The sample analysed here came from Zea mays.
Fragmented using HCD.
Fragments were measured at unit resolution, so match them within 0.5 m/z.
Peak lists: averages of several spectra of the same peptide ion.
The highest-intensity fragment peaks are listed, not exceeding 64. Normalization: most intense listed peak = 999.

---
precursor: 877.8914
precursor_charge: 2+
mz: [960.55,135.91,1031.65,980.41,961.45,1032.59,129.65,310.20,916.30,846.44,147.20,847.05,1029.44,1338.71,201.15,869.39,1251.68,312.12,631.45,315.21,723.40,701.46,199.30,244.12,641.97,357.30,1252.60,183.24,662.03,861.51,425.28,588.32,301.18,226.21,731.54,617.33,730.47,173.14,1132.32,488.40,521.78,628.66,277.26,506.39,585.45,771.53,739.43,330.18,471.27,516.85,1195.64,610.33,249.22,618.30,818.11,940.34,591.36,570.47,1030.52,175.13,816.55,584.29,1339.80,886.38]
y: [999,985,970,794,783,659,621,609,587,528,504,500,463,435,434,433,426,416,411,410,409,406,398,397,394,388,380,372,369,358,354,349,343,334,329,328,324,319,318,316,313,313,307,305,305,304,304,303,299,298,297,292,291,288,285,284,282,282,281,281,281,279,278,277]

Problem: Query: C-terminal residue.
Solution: Lysine [K].

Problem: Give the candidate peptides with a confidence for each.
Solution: LSESSGYAGSDLYDYK [confident, 99%]

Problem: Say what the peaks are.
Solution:
147.20  y1
310.20  y2
425.28  y3
588.32  y4
701.46  y5
816.55  y6
960.55  y8
1031.65  y9
1251.68  y11
1338.71  y12
201.15  b2
330.18  b3
183.24  b2-H2O
173.14  a2
961.45  y8+i
1032.59  y9+i
1252.60  y11+i
1339.80  y12+i

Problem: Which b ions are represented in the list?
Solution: b2 and b3.

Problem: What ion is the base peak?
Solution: Peak m/z 960.55 -> y8: the last 8 residues (GSDLYDYK), charge 1+.